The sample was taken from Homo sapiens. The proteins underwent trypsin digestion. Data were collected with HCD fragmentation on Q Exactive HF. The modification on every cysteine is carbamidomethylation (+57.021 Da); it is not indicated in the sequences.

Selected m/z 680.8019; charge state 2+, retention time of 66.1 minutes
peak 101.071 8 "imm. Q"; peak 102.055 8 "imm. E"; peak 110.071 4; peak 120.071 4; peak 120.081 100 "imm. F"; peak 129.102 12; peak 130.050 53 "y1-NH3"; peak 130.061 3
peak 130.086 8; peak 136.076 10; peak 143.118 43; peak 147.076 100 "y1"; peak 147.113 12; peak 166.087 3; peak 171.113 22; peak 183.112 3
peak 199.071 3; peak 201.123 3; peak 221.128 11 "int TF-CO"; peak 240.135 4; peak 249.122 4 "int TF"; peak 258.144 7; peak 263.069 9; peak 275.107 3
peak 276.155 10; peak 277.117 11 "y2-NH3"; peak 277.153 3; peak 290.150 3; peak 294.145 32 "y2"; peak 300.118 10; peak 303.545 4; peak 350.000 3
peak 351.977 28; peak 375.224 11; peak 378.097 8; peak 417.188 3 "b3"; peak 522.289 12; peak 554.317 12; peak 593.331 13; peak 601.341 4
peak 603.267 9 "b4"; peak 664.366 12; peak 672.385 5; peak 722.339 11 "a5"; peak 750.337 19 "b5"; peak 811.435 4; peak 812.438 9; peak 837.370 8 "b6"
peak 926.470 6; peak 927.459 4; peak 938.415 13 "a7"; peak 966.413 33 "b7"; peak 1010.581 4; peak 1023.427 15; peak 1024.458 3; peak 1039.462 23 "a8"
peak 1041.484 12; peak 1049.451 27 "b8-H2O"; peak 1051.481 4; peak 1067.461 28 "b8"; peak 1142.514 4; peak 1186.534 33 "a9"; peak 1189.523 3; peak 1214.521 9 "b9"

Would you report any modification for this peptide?
No, nothing to report.

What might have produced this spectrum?
MREWFSETFQ
Confidence: 99%

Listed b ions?
b3, b4, b5, b6, b7, b8 and b9.

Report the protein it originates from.
Apolipoprotein C-I (APOC1, P02654), residues 64 to 73.

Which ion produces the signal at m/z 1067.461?
It is b8 at m/z 1067.461: the first 8 residues (MREWFSET), charge 1+.